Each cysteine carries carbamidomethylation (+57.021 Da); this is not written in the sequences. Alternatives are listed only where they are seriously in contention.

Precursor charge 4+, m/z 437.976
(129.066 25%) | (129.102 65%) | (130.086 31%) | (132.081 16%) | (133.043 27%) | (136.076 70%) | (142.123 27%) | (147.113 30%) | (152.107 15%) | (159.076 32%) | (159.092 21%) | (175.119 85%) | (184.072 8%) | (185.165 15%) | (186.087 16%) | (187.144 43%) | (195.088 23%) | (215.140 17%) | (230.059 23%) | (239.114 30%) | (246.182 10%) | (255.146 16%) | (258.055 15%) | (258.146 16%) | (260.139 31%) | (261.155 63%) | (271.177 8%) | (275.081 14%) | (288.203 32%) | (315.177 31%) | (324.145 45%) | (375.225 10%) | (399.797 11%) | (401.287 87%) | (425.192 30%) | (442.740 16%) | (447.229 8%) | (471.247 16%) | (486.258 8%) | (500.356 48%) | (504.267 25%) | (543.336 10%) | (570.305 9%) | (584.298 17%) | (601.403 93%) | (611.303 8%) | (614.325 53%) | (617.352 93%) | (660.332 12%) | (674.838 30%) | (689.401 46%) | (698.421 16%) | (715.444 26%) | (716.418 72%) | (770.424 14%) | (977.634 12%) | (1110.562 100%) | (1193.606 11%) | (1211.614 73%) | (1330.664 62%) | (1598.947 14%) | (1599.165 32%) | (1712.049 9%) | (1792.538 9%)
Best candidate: LTWHTPENRPSGTPR (confidence 99%)
Molecular formula: C76H117N25O23 | Calculated monoisotopic mass: 1747.8754 Da | Observed mass: 1747.875 Da
Annotated peaks:
159.09 → imm. W
175.12 → y1
187.14 → a2
215.14 → b2
255.15 → y2-NH3
425.19 → int TWH
442.74 → y8 2+
614.33 → y6
660.33 → b11 2+
674.84 → y12 2+
770.42 → y7
1110.56 → y10
1193.61 → y11-H2O
1211.61 → y11
1330.66 → y12-H2O
Looks chimeric with: CNTVLIR (2+, m/z 438.24): b2 275.08, y2 288.20, y3 401.29, y4 500.36, y5 601.40, y6 715.44

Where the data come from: The origin of the sample is Schistosoma mansoni. The sample: material: esophageal fragment; time: adult, 45 days after mouse infection. Proteolysis: trypsin.